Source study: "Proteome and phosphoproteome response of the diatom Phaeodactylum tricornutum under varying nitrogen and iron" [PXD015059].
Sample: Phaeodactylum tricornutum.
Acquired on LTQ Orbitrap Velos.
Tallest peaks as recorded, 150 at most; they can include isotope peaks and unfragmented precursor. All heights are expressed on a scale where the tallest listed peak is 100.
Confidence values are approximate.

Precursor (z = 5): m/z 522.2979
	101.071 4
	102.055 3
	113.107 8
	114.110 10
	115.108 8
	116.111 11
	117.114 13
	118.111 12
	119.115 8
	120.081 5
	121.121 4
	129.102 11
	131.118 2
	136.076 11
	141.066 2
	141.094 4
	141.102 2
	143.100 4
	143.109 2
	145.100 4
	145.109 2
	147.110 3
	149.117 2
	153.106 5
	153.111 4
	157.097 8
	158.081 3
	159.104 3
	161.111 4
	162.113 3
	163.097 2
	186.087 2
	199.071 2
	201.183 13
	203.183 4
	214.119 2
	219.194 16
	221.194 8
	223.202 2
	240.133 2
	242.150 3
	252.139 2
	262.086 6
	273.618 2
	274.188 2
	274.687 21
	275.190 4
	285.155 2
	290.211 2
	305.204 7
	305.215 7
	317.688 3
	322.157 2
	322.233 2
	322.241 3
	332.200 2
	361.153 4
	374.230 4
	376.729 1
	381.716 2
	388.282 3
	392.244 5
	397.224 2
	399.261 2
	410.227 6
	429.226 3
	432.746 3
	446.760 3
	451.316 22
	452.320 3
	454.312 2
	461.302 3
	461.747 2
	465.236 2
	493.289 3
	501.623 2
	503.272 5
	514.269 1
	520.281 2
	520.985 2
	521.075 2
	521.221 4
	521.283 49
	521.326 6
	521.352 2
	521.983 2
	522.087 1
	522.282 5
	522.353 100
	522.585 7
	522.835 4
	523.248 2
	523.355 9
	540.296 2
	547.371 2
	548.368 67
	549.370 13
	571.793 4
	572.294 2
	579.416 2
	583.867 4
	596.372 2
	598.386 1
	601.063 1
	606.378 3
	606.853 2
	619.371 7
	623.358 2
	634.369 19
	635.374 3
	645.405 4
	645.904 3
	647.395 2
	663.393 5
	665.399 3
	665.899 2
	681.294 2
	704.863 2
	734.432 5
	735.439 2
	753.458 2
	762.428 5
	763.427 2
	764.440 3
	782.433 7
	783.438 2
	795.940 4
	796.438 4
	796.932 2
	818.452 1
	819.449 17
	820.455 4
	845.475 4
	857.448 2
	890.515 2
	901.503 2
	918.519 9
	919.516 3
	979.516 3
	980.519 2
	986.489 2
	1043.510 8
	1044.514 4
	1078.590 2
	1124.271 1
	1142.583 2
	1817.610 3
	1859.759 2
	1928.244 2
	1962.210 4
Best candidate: [iTRAQ8plex]-SELQGVVGGM[Oxidation]YK[iTRAQ8plex]ADPK[iTRAQ8plex] (high, 99%)
Formula: C94[13C]21H191N28[15N]3O34S
Theoretical neutral mass: 2606.4506 Da
Error: +1.0 ppm
Intensity explained: 48%
Bond coverage: 12 of 15
Measured neutral mass: 2606.453 Da
Fragment ions:
101.071 → imm Q
102.055 → imm E
113.107 → reporter ion
114.110 → reporter ion
115.108 → reporter ion
116.111 → reporter ion
117.114 → reporter ion
118.111 → reporter ion
119.115 → reporter ion
121.121 → reporter ion
129.102 → internal GV-CO
136.076 → imm Y
157.097 → internal GV
186.087 → internal QG
214.119 → internal VGG
242.150 → internal LQ
262.086 → internal GGM[Oxidation]
274.687 → y(2)++
275.190 → y(2)++ iso1
285.155 → internal QGV
305.215 → tag ion
332.200 → y(3)++
361.153 → internal VGGM[Oxidation]
392.244 → b(1)
451.316 → y(1)
452.320 → y(1) iso1
493.289 → a(2)
503.272 → b(2)-H2O
548.368 → y(2)
549.370 → y(2) iso1
583.867 → y(5)++
596.372 → internal YK[iTRAQ8plex]
606.378 → a(3)
619.371 → internal K[iTRAQ8plex]AD
634.369 → b(3)
635.374 → b(3) iso1
663.393 → y(3)
665.399 → y(6)++
665.899 → y(6)++ iso1
734.432 → y(4)
735.439 → y(4) iso1
762.428 → b(4)
763.427 → b(4) iso1
782.433 → internal YK[iTRAQ8plex]AD
783.438 → internal YK[iTRAQ8plex]AD iso1
795.940 → y(9)++
796.438 → y(9)++ iso1
796.932 → y(9)++ iso2
819.449 → b(5)
820.455 → b(5) iso1
845.475 → y(10)++
890.515 → a(6)
918.519 → b(6)
919.516 → b(6) iso1